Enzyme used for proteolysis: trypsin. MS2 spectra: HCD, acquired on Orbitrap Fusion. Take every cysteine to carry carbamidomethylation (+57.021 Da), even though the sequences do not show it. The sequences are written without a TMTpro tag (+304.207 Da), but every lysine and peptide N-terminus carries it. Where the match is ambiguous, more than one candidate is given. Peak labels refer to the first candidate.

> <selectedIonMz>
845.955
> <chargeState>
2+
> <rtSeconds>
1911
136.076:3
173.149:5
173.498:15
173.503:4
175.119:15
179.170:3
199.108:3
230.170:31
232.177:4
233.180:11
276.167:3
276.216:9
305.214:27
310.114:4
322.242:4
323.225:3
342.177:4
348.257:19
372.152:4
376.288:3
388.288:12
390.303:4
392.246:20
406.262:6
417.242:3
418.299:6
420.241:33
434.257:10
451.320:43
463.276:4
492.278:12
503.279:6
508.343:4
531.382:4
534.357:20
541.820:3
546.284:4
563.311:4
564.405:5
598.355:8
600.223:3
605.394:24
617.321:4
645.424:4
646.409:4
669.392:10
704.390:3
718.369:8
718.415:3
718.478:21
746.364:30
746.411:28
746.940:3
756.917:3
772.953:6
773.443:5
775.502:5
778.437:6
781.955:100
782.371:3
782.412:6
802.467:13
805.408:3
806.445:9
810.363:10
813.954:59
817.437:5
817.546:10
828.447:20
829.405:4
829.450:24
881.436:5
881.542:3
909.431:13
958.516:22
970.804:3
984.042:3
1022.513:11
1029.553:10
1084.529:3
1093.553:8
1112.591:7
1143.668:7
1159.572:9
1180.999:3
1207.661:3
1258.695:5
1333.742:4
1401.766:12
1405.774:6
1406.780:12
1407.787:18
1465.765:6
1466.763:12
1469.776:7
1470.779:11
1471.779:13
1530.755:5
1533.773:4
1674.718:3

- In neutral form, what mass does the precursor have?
  The value is 1689.895 Da, the product of (m/z − 1.00728) and 2.

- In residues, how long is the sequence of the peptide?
  9 residues in total.

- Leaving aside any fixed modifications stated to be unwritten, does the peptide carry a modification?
  Yes, modified as follows: oxidation on M2 and oxidation on M8.

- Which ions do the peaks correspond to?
  451.320  y1 +K
598.355  y2 +M[Oxidation]
669.392  y3 +A
881.542  y5 +VL
420.241  b1 +D
810.363  b4 +M[Oxidation]NE
909.431  b5 +V
1022.513  b6 +L
1093.553  b7 +A
534.357  y2-64
605.394  y3-64
718.478  y4-64
817.546  y5-64
1207.661  y8-64
503.279  b2-64
617.321  b3-64
746.364  b4-64
958.516  b6-64
1029.553  b7-64
392.246  a1
782.371  a4
881.436  a5
813.954  prec-64^2
305.214  tag ion

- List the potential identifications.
  DM[Oxidation]NEVLAM[Oxidation]K (secure, 99%)

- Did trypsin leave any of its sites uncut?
  No missed sites.

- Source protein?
  Ankyrin repeat and MYND domain containing 2 (Ankmy2, A0ABK0LW01), residues 277 to 285.

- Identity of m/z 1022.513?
  Ion b6 is the peak at m/z 1022.513: the first 6 residues (DMNEVL), charge 1+.